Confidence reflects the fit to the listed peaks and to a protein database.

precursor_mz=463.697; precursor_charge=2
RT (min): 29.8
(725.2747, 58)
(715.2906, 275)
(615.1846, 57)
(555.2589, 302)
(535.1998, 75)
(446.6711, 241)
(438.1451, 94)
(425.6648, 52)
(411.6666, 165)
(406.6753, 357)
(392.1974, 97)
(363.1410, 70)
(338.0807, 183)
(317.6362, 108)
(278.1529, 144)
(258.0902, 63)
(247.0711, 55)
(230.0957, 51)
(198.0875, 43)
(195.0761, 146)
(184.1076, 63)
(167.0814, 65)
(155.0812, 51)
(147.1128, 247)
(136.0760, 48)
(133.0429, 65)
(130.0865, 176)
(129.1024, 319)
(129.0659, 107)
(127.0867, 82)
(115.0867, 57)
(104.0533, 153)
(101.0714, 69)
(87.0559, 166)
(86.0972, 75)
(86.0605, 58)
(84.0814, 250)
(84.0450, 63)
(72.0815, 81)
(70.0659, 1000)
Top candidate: NPC(+57.02)YNMK (0.99)
Modifications: carbamidomethylation on C3
Formula: C38H59N11O12S2
Calculated mass: 925.3786 Da
Backbone bonds with an ion: 6 of 6
Protein: Integrin beta-3 (Itgb3, O54890)
Measured neutral mass: 925.379 Da
Order taken from the database: none
Fragment annotation: P immonium = 70.0659, y(6)++ = 406.6753, y(1)-H2O = 129.1024, y(4) = 555.2589, y(5) = 715.2906, K-NH3 immonium = 84.0814, y(1) = 147.1128, y(1)-NH3 = 130.0865, a(1) = 87.0559, M immonium = 104.0533, b(2)-NH3 = 195.0761, y(2) = 278.1529, y(3) = 392.1974, internal C(+57.02)YN = 438.1451, b(4) = 535.1998, C(cam) immonium = 133.0429, a(2) = 184.1076, internal PC(+57.02) = 258.0902, internal PC(+57.02)-CO = 230.0957, Y immonium = 136.0760

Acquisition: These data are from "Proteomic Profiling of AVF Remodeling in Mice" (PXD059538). Sample from Mus musculus. Saline-perfused IVC tissue flash-frozen, lysed in RIPA buffer, homogenized on ice, enzymatically digested; LC-MS/MS on Q Exactive HF. Recorded for this sample: material: inferior vena cava tissue; time: postoperative day 7. The protease used was trypsin. The mass spectrometer was Q Exactive HF.